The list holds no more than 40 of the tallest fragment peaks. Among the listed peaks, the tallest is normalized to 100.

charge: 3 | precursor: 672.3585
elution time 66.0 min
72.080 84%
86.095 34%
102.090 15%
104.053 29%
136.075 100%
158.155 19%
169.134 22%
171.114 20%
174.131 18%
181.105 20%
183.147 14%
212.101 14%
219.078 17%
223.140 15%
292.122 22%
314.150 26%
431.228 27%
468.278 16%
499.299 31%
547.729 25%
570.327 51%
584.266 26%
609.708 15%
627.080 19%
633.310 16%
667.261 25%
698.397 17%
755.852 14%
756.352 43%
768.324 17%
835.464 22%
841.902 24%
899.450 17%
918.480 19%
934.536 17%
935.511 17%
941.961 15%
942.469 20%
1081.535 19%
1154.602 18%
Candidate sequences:
#1 HAVILVSDVYGYQAPNLR (prob. 90%)
Monoisotopic mass: 2014.0636 Da
Precursor mass error: -4.9 ppm
Bonds covered: 7 of 17
Source protein: Dienelactone hydrolase domain-containing protein (L484_010046, W9RU12)
Protein positions: 67-84
Explained peaks: 72.080 -> immonium V; 86.095 -> immonium L/I; 136.075 -> immonium Y; 181.105 -> a2; 212.101 -> int(PN); 431.228 -> y7(2+); 499.299 -> y4; 570.327 -> y5; 698.397 -> y6; 835.464 -> b8; 918.480 -> y8; 934.536 -> b9; 1081.535 -> y9; 1154.602 -> b11

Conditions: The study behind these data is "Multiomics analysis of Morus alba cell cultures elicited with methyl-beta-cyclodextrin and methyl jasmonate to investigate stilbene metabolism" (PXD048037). The sample comes from Morus alba. Cleaved with trypsin. Fragmentation by CID; spectra measured on 6550 iFunnel Q-TOF LC/MS.